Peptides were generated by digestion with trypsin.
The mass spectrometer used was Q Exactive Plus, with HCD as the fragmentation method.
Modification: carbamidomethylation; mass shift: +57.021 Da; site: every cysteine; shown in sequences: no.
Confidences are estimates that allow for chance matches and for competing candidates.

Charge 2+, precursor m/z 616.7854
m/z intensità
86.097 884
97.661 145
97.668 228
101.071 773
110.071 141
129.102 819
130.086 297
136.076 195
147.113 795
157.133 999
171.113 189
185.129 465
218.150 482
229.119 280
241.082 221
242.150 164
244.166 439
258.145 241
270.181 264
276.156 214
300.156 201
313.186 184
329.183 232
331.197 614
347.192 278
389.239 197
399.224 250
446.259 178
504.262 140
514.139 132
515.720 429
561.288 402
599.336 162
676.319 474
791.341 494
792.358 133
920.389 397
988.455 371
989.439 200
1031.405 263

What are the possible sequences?
#1 ALQEN(+0.98)DGDIEK [99%]

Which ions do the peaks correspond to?
a2 = 157.133 | imm L/I = 86.097 | y1-H2O = 129.102 | y1 = 147.113 | imm Q = 101.071 | y7 = 791.341 | y6 = 676.319 | b2 = 185.129 | y9-H2O++ = 515.720 | y5 = 561.288 | y8 = 920.389 | y1-NH3 = 130.086 | DI internal = 229.119 | y9-NH3 = 1031.405 | y2-H2O = 258.145 | y2 = 276.156 | y3 = 389.239 | b3 = 313.186 | LQ internal = 242.150 | y4 = 504.262

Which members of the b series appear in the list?
b2 and b3.

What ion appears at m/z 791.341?
The signal at m/z 791.341 corresponds to y7, namely the last 7 residues (NDGDIEK), charge 1+.